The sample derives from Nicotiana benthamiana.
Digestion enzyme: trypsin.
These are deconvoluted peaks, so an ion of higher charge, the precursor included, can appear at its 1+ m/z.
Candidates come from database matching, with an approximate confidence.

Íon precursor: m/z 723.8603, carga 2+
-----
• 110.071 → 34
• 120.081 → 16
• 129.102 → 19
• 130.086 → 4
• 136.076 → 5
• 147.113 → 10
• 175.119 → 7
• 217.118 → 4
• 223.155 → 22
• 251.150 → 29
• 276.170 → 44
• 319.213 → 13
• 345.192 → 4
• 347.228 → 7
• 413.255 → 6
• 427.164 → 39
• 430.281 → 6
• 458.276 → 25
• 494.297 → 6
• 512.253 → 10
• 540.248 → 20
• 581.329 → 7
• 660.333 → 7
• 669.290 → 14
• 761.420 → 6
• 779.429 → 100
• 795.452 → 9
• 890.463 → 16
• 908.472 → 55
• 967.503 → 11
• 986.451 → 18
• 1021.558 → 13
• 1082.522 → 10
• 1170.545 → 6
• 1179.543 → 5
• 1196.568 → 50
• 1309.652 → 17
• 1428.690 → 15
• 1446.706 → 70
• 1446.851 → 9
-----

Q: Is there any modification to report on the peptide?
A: None to report.

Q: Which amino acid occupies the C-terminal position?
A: Residue: arginine (R).

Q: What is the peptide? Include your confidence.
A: HLNDGDFVLFNR [99%]

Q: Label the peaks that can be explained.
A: 110.071 imm(H); 120.081 imm(F); 175.119 y1; 223.155 a2; 251.150 b2; 795.452 y6; 967.503 y8; 1082.522 y9; 1179.543 y10-NH3; 1196.568 y10; 1309.652 y11; 1446.706 p

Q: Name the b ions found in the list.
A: b2.